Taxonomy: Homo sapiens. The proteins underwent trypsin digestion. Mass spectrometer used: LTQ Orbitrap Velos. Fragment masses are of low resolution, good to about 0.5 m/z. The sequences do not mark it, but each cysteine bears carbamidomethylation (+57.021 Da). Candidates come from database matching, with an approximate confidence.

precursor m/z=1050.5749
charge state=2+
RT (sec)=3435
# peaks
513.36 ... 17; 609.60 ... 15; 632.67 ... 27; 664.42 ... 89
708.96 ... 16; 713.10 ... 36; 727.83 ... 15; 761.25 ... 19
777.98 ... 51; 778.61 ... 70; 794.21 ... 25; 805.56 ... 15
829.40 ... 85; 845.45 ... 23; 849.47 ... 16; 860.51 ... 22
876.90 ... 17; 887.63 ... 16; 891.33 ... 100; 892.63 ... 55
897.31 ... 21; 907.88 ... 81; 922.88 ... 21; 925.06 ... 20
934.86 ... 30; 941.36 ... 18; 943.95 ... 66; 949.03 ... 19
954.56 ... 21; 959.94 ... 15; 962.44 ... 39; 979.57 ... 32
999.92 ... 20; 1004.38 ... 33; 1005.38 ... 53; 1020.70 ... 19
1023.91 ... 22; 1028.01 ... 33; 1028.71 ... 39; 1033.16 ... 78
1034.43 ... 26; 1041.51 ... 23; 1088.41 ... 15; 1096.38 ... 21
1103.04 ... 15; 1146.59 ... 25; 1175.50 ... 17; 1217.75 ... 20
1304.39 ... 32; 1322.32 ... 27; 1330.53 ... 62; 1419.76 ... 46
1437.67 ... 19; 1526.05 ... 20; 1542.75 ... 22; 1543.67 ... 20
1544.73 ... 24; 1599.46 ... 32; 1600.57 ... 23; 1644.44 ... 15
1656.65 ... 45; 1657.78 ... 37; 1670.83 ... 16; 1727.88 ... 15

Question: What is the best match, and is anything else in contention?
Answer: TLASAGGPDNLVLLNPEKYK
Probability: 0.99

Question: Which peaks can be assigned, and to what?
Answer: y5 = 664.42, y6-NH3 = 761.25, y6 = 777.98, y7 = 891.33, y17 2+ = 907.88, y19 2+ = 999.92, y8 = 1004.38, parent-H2O 2+ = 1041.51, b12 = 1096.38, b14 = 1322.32, y11 = 1330.53, y13 = 1542.75, y13 isotope = 1543.67, y14 = 1599.46, y14 isotope = 1600.57, y15 = 1656.65, y15 isotope = 1657.78, y16 = 1727.88

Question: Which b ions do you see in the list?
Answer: b12 and b14.

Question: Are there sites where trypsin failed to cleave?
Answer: 1 altogether: after K18.

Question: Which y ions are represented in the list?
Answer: y5, y6, y7, y8, y11, y13, y14, y15, y16, y17 and y19.